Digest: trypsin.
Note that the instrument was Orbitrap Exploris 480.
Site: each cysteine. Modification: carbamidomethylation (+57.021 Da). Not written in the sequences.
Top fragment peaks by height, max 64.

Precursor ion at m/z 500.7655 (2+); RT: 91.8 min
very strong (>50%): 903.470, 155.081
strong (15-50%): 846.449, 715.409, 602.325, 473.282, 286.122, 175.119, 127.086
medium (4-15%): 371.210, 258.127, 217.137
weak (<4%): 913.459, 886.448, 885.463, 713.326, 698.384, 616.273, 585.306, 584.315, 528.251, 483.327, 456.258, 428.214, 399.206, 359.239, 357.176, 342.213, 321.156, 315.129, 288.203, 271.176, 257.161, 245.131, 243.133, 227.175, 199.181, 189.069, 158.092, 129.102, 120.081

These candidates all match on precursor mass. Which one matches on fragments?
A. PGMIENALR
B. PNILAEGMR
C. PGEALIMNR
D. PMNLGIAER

Option A, PGMIENALR.

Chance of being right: 99%
Assigned peaks: {"903.47": "y8", "155.08": "b2", "715.41": "y6", "602.33": "y5", "846.45": "y7", "286.12": "b3", "175.12": "y1", "473.28": "y4", "127.09": "a2", "258.13": "a3", "371.21": "a4", "217.14": "MI-CO internal", "359.24": "y3", "886.45": "y8-NH3", "584.32": "y5-H2O", "158.09": "y1-NH3", "288.20": "y2", "456.26": "y4-NH3", "271.18": "y2-NH3", "399.21": "b4", "315.13": "ENA internal", "428.21": "IENA internal", "885.46": "y8-H2O", "243.13": "IE internal", "698.38": "y6-NH3", "342.21": "y3-NH3", "245.13": "MI internal", "528.25": "b5", "357.18": "IEN internal", "189.07": "GM internal", "713.33": "b7"}